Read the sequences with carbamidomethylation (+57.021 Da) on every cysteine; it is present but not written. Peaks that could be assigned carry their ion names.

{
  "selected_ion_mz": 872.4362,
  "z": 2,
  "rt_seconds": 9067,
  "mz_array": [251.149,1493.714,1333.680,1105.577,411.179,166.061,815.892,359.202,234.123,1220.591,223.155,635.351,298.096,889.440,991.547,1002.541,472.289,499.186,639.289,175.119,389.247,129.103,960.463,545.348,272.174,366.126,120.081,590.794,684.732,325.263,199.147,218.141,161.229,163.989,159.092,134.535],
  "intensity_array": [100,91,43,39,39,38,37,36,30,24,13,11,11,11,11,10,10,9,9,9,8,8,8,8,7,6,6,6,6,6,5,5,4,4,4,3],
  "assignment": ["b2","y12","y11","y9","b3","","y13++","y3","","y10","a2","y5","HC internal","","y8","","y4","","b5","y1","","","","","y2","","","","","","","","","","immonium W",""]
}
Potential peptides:
1. IHCLDNGWLYISPR, probability 99%
Calculated mass: 1742.8563 Da
Explained intensity: 73%
Protein: Src-like-adapter 2 (SLA2, Q9H6Q3)
Residues: 150-163
Species: Homo sapiens

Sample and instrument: Species of origin: Homo sapiens. Conditions of this sample: material: peripheral blood mononuclear cell nuclear extract; treatment: none (nuclear proteome); extract: nuclear extract, FASP digest; method: label-free, SAX fractionation; fraction: SAX pH 5. Proteins were digested with trypsin. Fragmentation: HCD.